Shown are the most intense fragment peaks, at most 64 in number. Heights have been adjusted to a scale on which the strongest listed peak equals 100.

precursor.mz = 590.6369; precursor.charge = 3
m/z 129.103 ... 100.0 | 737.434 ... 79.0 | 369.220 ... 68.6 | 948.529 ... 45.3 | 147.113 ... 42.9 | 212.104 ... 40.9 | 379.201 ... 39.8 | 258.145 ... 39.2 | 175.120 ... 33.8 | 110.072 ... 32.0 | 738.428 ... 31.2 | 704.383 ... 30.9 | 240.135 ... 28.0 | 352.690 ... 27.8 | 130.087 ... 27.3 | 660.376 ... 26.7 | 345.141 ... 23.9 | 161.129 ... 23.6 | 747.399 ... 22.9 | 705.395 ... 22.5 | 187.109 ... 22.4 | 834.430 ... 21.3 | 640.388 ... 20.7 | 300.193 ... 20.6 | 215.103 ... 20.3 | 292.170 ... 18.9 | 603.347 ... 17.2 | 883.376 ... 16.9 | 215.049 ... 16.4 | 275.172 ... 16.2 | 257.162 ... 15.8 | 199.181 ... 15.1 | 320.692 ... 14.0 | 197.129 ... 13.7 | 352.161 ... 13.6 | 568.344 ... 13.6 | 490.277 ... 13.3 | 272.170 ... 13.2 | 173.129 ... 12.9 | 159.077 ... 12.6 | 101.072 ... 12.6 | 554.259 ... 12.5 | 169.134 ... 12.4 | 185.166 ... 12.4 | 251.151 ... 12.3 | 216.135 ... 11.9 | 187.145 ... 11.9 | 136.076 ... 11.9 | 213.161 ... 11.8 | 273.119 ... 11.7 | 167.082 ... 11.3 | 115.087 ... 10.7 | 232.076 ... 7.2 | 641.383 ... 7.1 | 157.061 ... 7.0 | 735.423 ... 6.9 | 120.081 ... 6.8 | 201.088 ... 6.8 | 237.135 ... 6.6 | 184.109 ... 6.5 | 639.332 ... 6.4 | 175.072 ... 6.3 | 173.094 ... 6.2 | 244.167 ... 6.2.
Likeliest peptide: EKIHVDVDSSGNTLQK (0.90)
Modifications: none
Elemental formula: C74H124N22O28
Mass error: -3.8 ppm
Protein: threonine--tRNA ligase (NCU02380, V5IKE8)
Protein positions: 691-706
Peak annotations:
101.072 imm. Q
110.072 imm. H
129.103 y1-H2O
130.087 y1-NH3
147.113 y1
240.135 b2-H2O
257.162 y2-H2O
258.145 b2
273.119 int. GNT
275.172 y2
352.161 int. HVD
352.690 b6-H2O(2+)
490.277 b4-H2O
603.347 y5
747.399 y7
834.430 y8

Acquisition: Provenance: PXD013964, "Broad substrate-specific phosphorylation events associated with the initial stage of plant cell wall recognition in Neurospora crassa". The sample originates from Neurospora crassa. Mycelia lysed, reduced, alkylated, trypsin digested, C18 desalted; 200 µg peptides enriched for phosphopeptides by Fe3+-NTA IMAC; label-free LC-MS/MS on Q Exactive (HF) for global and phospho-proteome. Experimental condition: strain: FGSC 2489; genotype: wild type; medium: Vogel's salts, pre-grown on 2% sucrose; treatment: cellobiose; dose: 0.5%; time: 2 minute. Digestion enzyme: trypsin.